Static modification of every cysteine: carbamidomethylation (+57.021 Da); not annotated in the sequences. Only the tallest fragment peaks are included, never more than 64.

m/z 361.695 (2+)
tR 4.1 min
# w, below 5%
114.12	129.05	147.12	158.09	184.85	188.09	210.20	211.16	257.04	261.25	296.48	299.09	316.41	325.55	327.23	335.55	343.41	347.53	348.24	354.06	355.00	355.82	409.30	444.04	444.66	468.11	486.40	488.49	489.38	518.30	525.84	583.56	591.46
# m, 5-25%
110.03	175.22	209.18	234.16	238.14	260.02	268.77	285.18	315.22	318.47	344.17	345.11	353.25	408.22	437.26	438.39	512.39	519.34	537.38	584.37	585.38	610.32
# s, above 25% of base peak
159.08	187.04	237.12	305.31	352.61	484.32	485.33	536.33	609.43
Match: SVQFGGK 98%
Formula: C32H51N9O10 | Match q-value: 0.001 | Protein's organism: Trypanosoma brucei | Observed mass: 721.375 Da
Ion assignments: 147.12 [y1+], 261.25 [y3+], 408.22 [y4+], 536.33 [y5+], 318.47 [y6++], 187.04 [b2+], 315.22 [b3+], 159.08 [a2+], 352.61 [parent-H2O++], 409.30 [y4+ iso1], 537.38 [y5+ iso1]

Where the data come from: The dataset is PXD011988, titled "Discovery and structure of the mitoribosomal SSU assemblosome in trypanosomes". The sample derives from Trypanosoma brucei brucei TREU927. Recorded for this sample: strain: TREU927; material: affinity-purified mitoribosomal small subunit assembly intermediate. The peptides come from proteins digested with trypsin. Spectra from LTQ Orbitrap Elite. MS2 resolution: low (0.5 m/z tolerance).